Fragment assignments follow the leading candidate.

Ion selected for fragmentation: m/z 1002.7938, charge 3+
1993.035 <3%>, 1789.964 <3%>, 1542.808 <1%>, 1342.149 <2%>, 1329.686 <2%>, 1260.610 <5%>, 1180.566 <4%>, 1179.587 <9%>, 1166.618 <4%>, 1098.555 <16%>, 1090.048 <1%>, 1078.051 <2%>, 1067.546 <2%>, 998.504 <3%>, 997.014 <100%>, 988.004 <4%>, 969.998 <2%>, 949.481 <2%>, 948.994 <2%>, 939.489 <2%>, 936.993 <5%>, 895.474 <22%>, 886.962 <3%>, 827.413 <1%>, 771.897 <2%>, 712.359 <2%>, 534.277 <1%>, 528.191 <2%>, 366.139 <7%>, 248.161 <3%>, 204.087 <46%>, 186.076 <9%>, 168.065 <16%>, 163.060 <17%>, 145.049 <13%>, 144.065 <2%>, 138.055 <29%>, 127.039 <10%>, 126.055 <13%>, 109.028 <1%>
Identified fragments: 138.055 = HexNAc fragment, 144.065 = HexNAc fragment, 168.065 = HexNAc-2H2O, 186.076 = HexNAc-H2O, 204.087 = HexNAc, 248.161 = y2, 366.139 = HexHexNAc, 528.191 = Hex2HexNAc, 534.277 = b9++, 712.359 = b6, 771.897 = b13++, 895.474 = Y0++, 939.489 = b8, 997.014 = Y1++, 1067.546 = b9, 1098.555 = Y2++, 1166.618 = b10, 1179.587 = Y3++, 1260.610 = Y4++, 1329.686 = b11, 1542.808 = b13, 1789.964 = Y0, 1993.035 = Y1
Assignment: VPTREENLQVYN(+1216.42)VTK (prob. 0.90)
Mods: an N-glycan of composition HexNAc2Hex5 on N12
Explained intensity: 77%
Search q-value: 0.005
Protein: Triadin (Trdn, E9Q9K5)
Protein positions: 573-587
Taxon: Mus musculus
Order taken from the database: V1-E6, N7-L8, N12-V13, T14-K15

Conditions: Species sampled: Mus musculus. Sample conditions: genotype: wild type; material: skeletal muscle; extract: integral membrane fraction (carbonate-extracted); time: adult. The protease used was trypsin.